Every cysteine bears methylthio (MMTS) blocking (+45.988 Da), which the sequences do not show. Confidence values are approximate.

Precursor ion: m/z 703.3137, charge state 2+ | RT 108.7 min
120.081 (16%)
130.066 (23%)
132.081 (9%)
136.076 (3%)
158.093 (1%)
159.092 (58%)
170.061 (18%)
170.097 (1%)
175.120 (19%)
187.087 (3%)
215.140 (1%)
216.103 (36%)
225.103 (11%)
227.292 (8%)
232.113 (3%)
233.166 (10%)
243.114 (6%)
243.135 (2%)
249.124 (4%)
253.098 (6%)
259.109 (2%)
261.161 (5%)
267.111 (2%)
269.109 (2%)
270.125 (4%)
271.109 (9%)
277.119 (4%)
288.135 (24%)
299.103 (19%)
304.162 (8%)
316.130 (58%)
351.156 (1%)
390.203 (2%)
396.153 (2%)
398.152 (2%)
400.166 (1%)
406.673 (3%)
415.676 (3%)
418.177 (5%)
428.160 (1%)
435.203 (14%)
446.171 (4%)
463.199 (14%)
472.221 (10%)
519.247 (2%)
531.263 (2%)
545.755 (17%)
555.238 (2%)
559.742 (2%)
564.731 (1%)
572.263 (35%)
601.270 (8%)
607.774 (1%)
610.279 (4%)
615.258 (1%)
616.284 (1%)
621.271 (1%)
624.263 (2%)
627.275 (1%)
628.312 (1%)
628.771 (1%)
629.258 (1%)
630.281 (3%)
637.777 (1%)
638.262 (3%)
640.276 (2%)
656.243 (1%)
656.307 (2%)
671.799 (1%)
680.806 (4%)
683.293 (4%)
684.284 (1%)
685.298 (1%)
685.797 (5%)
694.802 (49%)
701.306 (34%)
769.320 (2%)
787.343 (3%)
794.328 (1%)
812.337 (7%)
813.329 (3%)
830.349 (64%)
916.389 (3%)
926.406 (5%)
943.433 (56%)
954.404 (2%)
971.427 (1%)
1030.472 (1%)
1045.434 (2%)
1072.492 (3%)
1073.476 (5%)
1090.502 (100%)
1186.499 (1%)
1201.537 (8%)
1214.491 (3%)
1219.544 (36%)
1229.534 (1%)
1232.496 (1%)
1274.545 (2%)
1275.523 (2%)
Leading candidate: WEFLEEHMER
Confidence: 99%
Other contenders: none
Modifications: none
Chemical formula: C63H88N16O19S
Calculated monoisotopic mass: 1404.6132 Da
Protein: Acetyl-CoA carboxylase 1 (ACC1, Q38970)
Species: Arabidopsis thaliana
Observed mass: 1404.613 Da
Specificity: one end was not made by the enzyme
Residues whose order the peaks leave open: none
Fragment ions: 175.120: y1, 304.162: y2, 435.203: y3, 572.263: y4, 701.306: y5, 351.156: y5(2+), 830.349: y6, 415.676: y6(2+), 943.433: y7, 472.221: y7(2+), 1090.502: y8, 545.755: y8(2+), 1219.544: y9, 610.279: y9(2+), 316.130: b2, 463.199: b3, 971.427: b7, 158.093: y1-NH3, 418.177: y3-NH3, 555.238: y4-NH3, 683.293: y5-H2O, 684.284: y5-NH3, 812.337: y6-H2O, 813.329: y6-NH3, 406.673: y6-H2O(2+), 926.406: y7-NH3, 1072.492: y8-H2O, 1073.476: y8-NH3, 1201.537: y9-H2O, 601.270: y9-H2O(2+), 288.135: a2, 694.802: precursor-NH3(2+), 215.140: int(LE-CO), 233.166: int(FL-CO), 243.135: int(LE), 249.124: int(EF-CO), 259.109: int(EF-H2O), 261.161: int(FL), 267.111: int(EH), 269.109: int(HM), 277.119: int(EF), 390.203: int(EFL), 396.153: int(EEH), 398.152: int(EHM), 519.247: int(EFLE), 120.081: imm(F), 159.092: imm(W)

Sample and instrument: The material is from Arabidopsis thaliana. Sample details: strain: Col-0; material: seedlings, 7-day-old; extract: streptavidin pull-down of biotinylated proteins, on-bead trypsin digest. Protein cleavage by trypsin. Fragment spectra were generated by HCD and measured on Orbitrap Exploris 480.